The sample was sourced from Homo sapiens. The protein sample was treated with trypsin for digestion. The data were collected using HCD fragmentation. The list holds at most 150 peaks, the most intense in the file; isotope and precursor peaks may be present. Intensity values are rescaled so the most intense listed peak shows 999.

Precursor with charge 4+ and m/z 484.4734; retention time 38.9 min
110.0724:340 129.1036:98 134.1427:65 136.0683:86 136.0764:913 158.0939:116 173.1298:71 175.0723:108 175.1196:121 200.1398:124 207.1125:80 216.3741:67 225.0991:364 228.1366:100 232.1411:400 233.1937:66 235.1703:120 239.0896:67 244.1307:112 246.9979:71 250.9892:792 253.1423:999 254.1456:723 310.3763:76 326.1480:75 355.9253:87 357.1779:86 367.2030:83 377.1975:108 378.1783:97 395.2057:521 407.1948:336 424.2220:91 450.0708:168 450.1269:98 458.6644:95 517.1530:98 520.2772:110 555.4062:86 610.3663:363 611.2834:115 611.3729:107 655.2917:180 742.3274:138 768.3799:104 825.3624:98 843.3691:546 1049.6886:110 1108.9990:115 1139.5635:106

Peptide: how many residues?
Peptide length = 16 residues.

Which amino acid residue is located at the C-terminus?
R (arginine).

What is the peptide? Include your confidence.
KDYINAYSHTMSEYGR
Certainty: 99%

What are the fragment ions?
imm. H at 110.0724, imm. Y at 136.0764, y1-17 at 158.0939, y1 at 175.1196, int(IN-28) at 200.1398, int(SH) at 225.0991, int(IN) at 228.1366, y2 at 232.1411, b2 at 244.1307, int(SHT) at 326.1480, y3-18 at 377.1975, y3-17 at 378.1783, y3 at 395.2057, b3 at 407.1948, b4 at 520.2772, y5 at 611.2834, y6 at 742.3274, y7-18 at 825.3624, y7 at 843.3691

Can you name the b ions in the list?
b2, b3 and b4.

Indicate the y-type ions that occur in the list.
y1, y2, y3, y5, y6 and y7.